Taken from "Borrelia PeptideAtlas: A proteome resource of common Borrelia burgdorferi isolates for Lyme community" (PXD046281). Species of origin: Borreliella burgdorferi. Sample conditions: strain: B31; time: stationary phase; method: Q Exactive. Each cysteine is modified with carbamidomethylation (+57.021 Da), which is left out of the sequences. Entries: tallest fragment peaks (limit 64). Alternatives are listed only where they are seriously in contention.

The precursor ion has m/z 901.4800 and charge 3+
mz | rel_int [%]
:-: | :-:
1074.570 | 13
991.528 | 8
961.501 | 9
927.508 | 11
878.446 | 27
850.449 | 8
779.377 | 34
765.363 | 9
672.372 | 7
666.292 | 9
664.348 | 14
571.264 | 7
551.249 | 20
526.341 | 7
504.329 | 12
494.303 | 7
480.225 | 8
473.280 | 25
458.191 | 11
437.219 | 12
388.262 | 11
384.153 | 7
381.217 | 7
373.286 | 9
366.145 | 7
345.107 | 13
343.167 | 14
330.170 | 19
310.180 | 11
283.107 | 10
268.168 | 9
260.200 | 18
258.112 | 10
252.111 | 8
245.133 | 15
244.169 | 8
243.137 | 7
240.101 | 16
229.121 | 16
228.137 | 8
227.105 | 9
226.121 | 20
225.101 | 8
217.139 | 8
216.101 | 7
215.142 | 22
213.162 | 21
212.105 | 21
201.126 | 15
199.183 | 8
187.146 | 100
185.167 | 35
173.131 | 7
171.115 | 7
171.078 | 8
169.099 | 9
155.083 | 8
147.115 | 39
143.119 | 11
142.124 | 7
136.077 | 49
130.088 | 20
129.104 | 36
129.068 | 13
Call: no reliable match